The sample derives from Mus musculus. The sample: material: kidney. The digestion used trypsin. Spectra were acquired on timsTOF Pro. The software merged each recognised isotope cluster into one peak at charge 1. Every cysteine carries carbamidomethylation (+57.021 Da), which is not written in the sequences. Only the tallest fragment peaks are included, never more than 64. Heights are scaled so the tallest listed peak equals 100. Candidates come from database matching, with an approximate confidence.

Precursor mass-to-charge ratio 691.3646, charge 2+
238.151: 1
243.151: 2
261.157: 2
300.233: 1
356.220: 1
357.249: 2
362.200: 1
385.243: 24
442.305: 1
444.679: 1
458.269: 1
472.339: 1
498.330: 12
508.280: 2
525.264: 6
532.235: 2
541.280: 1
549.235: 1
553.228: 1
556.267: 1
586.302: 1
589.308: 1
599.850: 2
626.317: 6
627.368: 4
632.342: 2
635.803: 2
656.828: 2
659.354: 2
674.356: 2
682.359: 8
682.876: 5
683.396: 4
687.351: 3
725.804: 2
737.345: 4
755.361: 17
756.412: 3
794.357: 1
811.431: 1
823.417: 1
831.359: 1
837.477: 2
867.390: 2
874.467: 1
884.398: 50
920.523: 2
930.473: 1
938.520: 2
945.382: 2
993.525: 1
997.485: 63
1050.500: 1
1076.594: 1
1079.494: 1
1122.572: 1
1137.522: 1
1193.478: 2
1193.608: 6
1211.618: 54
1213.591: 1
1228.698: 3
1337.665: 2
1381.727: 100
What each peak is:
y2: 261.157
a3: 357.249
y3: 362.200
b3: 385.243
b4: 498.330
y4: 525.264
y5: 626.317
b5: 627.368
precursor-H2O^2: 682.359
y6-H2O: 737.345
y6: 755.361
b6: 756.412
y7-NH3: 867.390
y7: 884.398
y8: 997.485
y9-H2O: 1193.608
y9: 1211.618
precursor: 1381.727
Proposed peptides:
#1 GLK[hydroxyisobutyryl]LEETYTNK 90%
Formula: C61H100N14O22
Calculated monoisotopic mass: 1380.7137 Da
Precursor error: +0.7 ppm
Intensity explained: 83%
Protein match: Hydroxymethylglutaryl-CoA synthase, mitochondrial (Hmgcs2, P54869)
Position in protein: 340-350
Species: Mus musculus
Residues the ladder does not order: G1-L2, N10-K11